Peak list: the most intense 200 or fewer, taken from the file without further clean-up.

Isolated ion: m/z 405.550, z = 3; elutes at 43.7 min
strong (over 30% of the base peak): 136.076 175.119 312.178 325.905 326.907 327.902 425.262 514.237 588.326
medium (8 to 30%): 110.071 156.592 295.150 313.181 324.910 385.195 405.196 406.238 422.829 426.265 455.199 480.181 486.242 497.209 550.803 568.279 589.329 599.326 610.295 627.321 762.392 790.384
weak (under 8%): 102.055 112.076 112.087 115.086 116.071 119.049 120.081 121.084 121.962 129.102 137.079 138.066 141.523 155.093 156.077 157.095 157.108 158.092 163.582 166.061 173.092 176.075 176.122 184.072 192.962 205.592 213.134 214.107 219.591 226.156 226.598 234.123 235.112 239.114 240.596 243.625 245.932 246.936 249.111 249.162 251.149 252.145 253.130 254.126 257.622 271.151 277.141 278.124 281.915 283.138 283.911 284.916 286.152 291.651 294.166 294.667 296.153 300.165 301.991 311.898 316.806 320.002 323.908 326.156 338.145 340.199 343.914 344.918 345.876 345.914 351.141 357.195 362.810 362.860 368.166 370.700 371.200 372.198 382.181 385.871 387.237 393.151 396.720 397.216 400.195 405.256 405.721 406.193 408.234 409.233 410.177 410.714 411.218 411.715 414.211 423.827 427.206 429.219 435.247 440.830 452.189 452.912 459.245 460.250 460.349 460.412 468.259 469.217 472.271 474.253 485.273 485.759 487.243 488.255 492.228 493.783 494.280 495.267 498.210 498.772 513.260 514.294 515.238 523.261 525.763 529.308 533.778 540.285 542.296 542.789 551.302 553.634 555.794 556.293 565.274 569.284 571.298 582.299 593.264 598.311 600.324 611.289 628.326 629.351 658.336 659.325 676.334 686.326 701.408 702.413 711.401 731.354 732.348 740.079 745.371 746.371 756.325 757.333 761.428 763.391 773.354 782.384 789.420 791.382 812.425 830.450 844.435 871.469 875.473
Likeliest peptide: NNRELYIHR - almost certain, 99%
Modified residues: none | Monoisotopic mass: 1213.6316 Da | Intensity explained: 54% | Protein: Eukaryotic initiation factor 4A-III (EIF4A3, P38919) | Taxon: Homo sapiens | Neutral mass: 1213.628 Da | Residues whose order the peaks leave open: none
Fragment assignments: [(102.055, "Imm-E"), (110.071, "Imm-H"), (112.087, "Imm-R-NH3"), (136.076, "Imm-Y"), (137.079, "Imm-Y iso1"), (156.592, "y2 2+"), (157.095, "y2 2+ iso1"), (157.108, "y1-H2O"), (158.092, "y1-NH3"), (175.119, "y1"), (176.122, "y1 iso1"), (213.134, "y3 2+"), (249.111, "b4-NH3 2+"), (251.149, "internal IH"), (257.622, "b4 2+"), (271.151, "internal NR"), (286.152, "y4-NH3 2+"), (294.166, "y2-H2O"), (295.150, "y2-NH3"), (296.153, "y2-NH3 iso1"), (312.178, "y2"), (313.181, "y2 iso1"), (357.195, "a3"), (368.166, "b3-NH3"), (382.181, "internal NRE-H2O"), (385.195, "b3"), (400.195, "internal NRE"), (408.234, "y3-NH3"), (414.211, "internal YIH"), (425.262, "y3"), (426.265, "y3 iso1"), (486.242, "a4"), (487.243, "a4 iso1"), (493.783, "y7 2+"), (497.209, "b4-NH3"), (498.210, "b4-NH3 iso1"), (514.237, "b4"), (515.238, "b4 iso1"), (550.803, "y8 2+"), (551.302, "y8 2+ iso1"), (571.298, "y4-NH3"), (588.326, "y4"), (589.329, "y4 iso1"), (599.326, "a5"), (600.324, "a5 iso1"), (610.295, "b5-NH3"), (627.321, "b5"), (628.326, "b5 iso1"), (701.408, "y5"), (702.413, "y5 iso1"), (762.392, "a6"), (763.391, "a6 iso1"), (773.354, "b6-NH3"), (790.384, "b6"), (791.382, "b6 iso1"), (830.450, "y6")]

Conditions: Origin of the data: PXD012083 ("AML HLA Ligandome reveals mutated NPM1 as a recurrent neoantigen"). The material is from Homo sapiens. Conditions of this sample: material: peripheral blood mononuclear cells; clinical group: acute myeloid leukemia; extract: HLA-bound peptides (immunoprecipitation). No protease step here; the peptides were measured undigested. Fragmentation by HCD.